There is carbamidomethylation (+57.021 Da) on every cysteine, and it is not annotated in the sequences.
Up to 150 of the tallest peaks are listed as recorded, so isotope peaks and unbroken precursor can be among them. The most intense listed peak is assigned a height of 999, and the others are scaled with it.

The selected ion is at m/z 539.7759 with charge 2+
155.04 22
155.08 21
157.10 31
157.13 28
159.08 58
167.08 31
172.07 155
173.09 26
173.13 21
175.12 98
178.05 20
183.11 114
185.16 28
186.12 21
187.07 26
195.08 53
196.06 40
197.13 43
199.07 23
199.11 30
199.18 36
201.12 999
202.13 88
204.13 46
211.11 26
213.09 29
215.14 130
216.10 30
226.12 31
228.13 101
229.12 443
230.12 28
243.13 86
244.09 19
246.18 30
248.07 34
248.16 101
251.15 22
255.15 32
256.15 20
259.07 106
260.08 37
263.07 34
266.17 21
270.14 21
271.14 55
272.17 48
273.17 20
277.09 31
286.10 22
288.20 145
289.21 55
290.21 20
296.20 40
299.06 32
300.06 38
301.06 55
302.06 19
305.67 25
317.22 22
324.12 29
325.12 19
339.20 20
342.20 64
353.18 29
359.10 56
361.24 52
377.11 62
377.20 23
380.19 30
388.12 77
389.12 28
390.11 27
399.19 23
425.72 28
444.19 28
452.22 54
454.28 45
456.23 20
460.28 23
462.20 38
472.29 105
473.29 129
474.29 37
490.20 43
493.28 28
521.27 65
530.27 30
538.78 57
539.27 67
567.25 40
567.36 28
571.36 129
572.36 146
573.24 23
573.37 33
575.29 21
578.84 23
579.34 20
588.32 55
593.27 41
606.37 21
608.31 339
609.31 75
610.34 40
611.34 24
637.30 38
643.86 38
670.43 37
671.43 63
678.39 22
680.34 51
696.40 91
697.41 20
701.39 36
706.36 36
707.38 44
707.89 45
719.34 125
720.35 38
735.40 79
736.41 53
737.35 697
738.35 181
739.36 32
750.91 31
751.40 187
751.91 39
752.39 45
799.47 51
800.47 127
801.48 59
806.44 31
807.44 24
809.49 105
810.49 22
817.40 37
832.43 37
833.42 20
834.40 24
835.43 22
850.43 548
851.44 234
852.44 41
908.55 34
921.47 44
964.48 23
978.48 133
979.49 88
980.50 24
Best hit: DLIESCITK, near certain
Modified residues: only the fixed ones
Formula: C45H79N11O17S
Error: -0.3 ppm
Intensity explained: 46%
Bond coverage: 6 of 8
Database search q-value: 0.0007
Neutral mass: 1077.537 Da
Residues whose order the peaks leave open: D1-L2, T8-K9
Peak labels: 248.16: y(2), 361.24: y(3), 521.27: y(4), 608.31: y(5), 737.35: y(6), 850.43: y(7), 425.72: y(7)++, 229.12: b(2), 342.20: b(3), 719.34: y(6)-H2O, 832.43: y(7)-H2O, 211.11: b(2)-H2O, 201.12: a(2), 197.13: IT-H2O internal, 215.14: IT internal, 243.13: IE internal, 248.07: SC internal, 359.10: ESC-H2O internal, 377.11: ESC internal, 462.20: SCIT internal, 490.20: IESC internal, 202.13: a(2) isotope, 230.12: b(2) isotope, 609.31: y(5) isotope, 738.35: y(6) isotope, 851.44: y(7) isotope, 852.44: y(7) 2nd isotope
Likely interfering peptide: GNVLELHLGK (2+, m/z 540.31): 172.07: b(2), 204.13: y(2), 271.14: b(3), 317.22: y(3), 454.28: y(4), 567.36: y(5), 696.40: y(6), 809.49: y(7), 908.55: y(8)

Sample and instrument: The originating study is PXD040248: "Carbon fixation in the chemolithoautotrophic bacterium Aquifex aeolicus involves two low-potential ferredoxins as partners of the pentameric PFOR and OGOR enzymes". Taxon: Aquifex aeolicus. Protein cleavage by trypsin. MS instrument: Q Exactive | fragmentation: HCD.